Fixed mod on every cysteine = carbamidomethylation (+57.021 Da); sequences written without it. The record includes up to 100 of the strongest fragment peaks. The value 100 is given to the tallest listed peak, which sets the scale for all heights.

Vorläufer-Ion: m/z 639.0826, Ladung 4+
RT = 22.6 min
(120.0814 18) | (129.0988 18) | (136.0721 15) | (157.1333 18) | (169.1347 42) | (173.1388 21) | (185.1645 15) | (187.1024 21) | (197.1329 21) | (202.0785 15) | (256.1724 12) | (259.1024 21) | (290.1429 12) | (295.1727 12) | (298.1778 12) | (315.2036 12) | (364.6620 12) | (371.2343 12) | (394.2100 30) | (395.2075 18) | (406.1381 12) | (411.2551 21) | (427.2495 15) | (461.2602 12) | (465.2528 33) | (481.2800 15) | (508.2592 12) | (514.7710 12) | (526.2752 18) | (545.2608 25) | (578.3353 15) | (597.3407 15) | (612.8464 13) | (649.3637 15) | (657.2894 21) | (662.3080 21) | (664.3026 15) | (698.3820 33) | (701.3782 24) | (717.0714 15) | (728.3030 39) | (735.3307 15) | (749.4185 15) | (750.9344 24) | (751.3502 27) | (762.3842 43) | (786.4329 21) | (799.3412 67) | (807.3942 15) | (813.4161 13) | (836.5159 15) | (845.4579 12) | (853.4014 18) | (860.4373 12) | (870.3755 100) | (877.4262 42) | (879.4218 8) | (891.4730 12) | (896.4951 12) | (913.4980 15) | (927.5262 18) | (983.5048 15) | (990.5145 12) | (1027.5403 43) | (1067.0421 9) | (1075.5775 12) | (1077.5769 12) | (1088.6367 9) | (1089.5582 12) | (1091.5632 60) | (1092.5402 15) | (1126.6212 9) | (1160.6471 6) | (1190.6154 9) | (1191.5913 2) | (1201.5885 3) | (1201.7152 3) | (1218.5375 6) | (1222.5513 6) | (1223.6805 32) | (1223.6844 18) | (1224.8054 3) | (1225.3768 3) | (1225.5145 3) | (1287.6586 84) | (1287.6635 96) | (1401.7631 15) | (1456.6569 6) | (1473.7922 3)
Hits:
1. NSGM[+15.9949]PPGAAAIAVLPVTLDTPM[+15.9949]NRK: very strong
Mods: oxidation on M4 and oxidation on M22
Chemical formula: C109H185N31O35S2
Monoisotopic mass: 2552.3091 Da
Precursor mass error: -3.0 ppm
Explained intensity: 35%
Cleavages seen: 12 of 24
From protein: Dihydropteridine reductase (QDPR, P09417)
Measured neutral mass: 2552.301 Da
Fragment annotation: {"762.38": "y6+", "877.43": "y7+", "990.51": "y8+", "1091.56": "y9+", "1190.62": "y10+", "1287.66": "y11+", "913.50": "y17++", "202.08": "b2+", "259.10": "b3+", "406.14": "b4+", "728.30": "b8+", "799.34": "b9+", "870.38": "b10+", "597.34": "y5-CH4SO+", "813.42": "y7-CH4SO+", "1126.62": "y10-CH4SO+", "664.30": "b8-CH4SO+", "298.18": "int. PVT", "394.21": "int. PPGAA"}

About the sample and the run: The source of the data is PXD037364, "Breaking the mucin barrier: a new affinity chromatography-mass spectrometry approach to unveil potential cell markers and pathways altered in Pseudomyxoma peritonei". The study covers Homo sapiens and Trypanosoma cruzi cruzi. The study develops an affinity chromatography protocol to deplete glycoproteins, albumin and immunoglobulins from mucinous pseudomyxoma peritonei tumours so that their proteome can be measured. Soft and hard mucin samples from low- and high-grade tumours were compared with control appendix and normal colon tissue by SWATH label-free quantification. Mucin homogenised, Con A then albumin/IgG depletion columns, acetone precipitation, EasyPep trypsin digestion; nanoLC on TripleTOF 6600+, pooled DDA runs for spectral library, samples by SWATH DIA. Digestion: trypsin. Spectrometer: TripleTOF 6600.